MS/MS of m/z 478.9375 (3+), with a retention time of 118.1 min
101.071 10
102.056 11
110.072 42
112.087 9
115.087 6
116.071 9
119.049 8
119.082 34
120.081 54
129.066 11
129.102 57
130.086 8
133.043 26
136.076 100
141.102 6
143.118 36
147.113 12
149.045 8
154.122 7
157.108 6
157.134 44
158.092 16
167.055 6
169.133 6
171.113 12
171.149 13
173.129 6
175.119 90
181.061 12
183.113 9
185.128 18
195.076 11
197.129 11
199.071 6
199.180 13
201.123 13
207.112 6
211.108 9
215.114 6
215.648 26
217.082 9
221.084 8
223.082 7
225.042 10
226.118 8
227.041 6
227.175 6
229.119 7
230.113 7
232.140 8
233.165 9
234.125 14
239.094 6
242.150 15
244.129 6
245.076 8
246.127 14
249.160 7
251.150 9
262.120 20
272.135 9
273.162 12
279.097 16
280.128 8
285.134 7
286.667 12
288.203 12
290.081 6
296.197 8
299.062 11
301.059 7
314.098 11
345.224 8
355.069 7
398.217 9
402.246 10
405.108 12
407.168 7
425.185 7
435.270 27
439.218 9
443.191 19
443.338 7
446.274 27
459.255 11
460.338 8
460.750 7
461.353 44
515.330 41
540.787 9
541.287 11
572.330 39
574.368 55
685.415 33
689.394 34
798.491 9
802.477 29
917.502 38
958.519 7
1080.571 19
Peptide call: IAGLYDLDKTLGR
Estimated probability: 0.99
Other candidates: none found
PTMs: none
Calculated monoisotopic mass: 1433.7878 Da
Precursor mass error: +2.0 ppm
Cleavages seen: 11 of 12
Source protein: SNF-related serine/threonine-protein kinase (SNRK, Q9NRH2)
Location: 12-24
Order not fixed by the main ion series: I1-A2
Assignments:
| m/z | ion |
|---|---|
| 175.119 | y1 +R |
| 232.140 | y2 +G |
| 345.224 | y3 +L |
| 446.274 | y4 +T |
| 574.368 | y5 +K |
| 689.394 | y6 +D |
| 802.477 | y7 +L |
| 917.502 | y8 +D |
| 459.255 | y8(2+) |
| 1080.571 | y9 +Y |
| 540.787 | y9(2+) |
| 185.128 | b2 +IA |
| 242.150 | b3 +G |
| 157.108 | y1-18 |
| 158.092 | y1-17 |
| 215.114 | y2-17 |
| 157.134 | a2 |
| 112.087 | imm R-17 |
| 136.076 | imm Y |
| 541.287 | y9(2+) iso1 |

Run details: Sample organism: Homo sapiens. Experimental condition: strain: HUVEC (primary human umbilical vein endothelial cells); material: endothelial cells; treatment: interleukin 1-beta; extract: cytoplasmic fraction; method: Q Exactive, data-dependent acquisition, label-free. Enzymatic digestion was performed using trypsin. Fragmentation = HCD.